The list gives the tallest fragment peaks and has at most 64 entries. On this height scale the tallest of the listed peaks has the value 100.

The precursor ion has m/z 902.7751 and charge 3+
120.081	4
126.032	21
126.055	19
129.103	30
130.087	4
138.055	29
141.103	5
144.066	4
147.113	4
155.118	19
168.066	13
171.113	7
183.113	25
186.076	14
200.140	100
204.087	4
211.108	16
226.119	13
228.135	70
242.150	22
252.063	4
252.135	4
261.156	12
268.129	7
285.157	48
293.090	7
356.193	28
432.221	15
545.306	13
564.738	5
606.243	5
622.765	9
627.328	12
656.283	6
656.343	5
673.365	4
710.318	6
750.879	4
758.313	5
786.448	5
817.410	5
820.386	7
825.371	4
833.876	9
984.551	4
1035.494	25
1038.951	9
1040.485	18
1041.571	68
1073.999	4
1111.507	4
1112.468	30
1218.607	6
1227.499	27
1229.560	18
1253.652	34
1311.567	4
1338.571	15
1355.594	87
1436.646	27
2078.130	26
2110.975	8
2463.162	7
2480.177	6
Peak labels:
- imm F, 120.081
- y1-H2O, 129.103
- y1-NH3, 130.087
- y1, 147.113
- internal-LG, 171.113
- a2, 200.140
- b2-NH3, 211.108
- b2, 228.135
- internal-LQ, 242.150
- y2, 261.156
- b3-NH3, 268.129
- b3, 285.157
- b4, 356.193
- y4, 432.221
- y5, 545.306
- y6-NH3, 656.343
- y6, 673.365
- y7, 786.448
- y9, 984.551
- y10, 1041.571
- b10, 1112.468
- b11, 1227.499
- b12-NH3, 1338.571
- b12, 1355.594
- b13-H2O, 1436.646
Possible peptides: {"NLGALQFTNDDKVPNGPTLQIGNNK, carrying a calcium ion in place of two protons (+37.947 Da) at an undetermined site": "fairly confident"}

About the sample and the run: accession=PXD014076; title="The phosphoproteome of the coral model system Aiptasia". Sample origin: Exaiptasia diaphana. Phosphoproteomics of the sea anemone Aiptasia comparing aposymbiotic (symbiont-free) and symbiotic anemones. Sample details: material: whole anemones; extract: TiO2 phosphopeptide enrichment after high pH fractionation. The protein sample was treated with trypsin for digestion. Processing: isotope clusters collapsed and converted to charge 1; other peaks left as measured.